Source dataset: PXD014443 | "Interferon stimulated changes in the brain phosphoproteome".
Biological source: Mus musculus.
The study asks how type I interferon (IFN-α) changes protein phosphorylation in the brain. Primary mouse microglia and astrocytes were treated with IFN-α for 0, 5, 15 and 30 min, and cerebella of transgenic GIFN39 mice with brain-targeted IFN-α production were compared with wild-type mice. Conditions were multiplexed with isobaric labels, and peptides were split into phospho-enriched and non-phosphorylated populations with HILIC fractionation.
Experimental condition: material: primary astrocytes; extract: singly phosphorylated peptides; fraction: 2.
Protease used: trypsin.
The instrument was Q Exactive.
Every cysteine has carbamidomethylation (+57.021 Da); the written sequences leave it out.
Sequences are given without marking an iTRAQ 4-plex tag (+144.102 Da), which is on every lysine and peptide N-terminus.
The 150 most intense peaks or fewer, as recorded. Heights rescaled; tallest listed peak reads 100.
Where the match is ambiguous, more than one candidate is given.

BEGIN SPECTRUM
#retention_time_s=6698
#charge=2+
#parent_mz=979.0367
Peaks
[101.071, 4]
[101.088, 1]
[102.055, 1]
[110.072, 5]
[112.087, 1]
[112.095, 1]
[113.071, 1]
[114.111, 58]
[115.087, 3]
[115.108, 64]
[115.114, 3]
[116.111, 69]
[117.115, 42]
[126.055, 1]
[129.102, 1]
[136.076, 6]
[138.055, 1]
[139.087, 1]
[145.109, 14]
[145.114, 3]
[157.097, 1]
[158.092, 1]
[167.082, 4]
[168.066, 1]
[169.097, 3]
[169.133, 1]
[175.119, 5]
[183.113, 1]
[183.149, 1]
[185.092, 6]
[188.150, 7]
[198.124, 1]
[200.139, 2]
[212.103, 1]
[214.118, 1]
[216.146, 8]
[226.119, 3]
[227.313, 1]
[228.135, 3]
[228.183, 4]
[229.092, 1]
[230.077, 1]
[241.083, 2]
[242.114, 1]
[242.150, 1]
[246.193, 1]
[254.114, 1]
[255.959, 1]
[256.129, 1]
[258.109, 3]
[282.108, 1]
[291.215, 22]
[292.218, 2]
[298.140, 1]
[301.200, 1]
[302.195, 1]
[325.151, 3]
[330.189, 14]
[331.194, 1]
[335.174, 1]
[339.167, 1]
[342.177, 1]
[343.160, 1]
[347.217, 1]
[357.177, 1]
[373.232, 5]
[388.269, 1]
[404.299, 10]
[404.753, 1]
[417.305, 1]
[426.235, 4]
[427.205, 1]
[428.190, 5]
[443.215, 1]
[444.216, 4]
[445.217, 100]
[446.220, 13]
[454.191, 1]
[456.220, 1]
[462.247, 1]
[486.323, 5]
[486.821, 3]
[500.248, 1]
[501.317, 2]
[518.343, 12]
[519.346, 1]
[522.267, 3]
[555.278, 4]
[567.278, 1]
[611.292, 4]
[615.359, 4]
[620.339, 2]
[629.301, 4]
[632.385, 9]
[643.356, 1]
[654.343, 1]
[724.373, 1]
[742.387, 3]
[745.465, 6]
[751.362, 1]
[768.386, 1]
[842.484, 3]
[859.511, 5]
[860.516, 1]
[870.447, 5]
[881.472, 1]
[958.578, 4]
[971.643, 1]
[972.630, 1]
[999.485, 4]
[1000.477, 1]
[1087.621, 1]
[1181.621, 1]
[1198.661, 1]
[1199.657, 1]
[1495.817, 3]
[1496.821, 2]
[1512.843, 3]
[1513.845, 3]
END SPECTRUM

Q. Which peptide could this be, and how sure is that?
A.
1. ANDPSLQEVNLNNIK (99%)

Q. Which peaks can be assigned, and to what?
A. 291.22 y1; 404.30 y2; 518.34 y3; 632.39 y4; 745.47 y5; 859.51 y6; 958.58 y7; 1087.62 y8; 1512.84 y12; 216.15 b1; 330.19 b2; 445.22 b3; 629.30 b5; 742.39 b6; 870.45 b7; 999.49 b8; 501.32 y3-NH3; 615.36 y4-NH3; 842.48 y6-NH3; 1198.66 y9-NH3; 1495.82 y12-NH3; 427.21 b3-H2O; 428.19 b3-NH3; 611.29 b5-H2O; 724.37 b6-H2O; 188.15 a1; 302.20 a2; 157.10 internal-PS-CO; 167.08 internal-PS-H2O; 185.09 internal-PS; 200.14 internal-NL-CO; 214.12 internal-VN; 228.14 internal-NL; 229.09 internal-NN; 230.08 internal-ND; 242.15 internal-LQ; 258.11 internal-QE; 325.15 internal-EVN-H2O; 339.17 internal-QEV-H2O; 342.18 internal-NLN; 343.16 internal-EVN; 357.18 internal-QEV; 426.24 internal-PSLQ; 456.22 internal-NLNN; 555.28 internal-PSLQE; 654.34 internal-PSLQEV; 101.07 imm. Q; 102.06 imm. E; 145.11 intact tag; 114.11 reporter ion; 115.11 reporter ion; 115.11 reporter ion; 116.11 reporter ion; 117.12 reporter ion; 292.22 y1 iso1; 331.19 b2 iso1; 446.22 b3 iso1; 519.35 y3 iso1; 860.52 y6 iso1; 1199.66 y9-NH3 iso1; 1496.82 y12-NH3 iso1; 1513.85 y12 iso1

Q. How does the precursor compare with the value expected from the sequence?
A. The m/z should be 979.0333 in theory, so the error is +3.5 ppm.

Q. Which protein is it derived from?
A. Tropomodulin-2 (Tmod2, Q9JKK7), residues 194 to 208.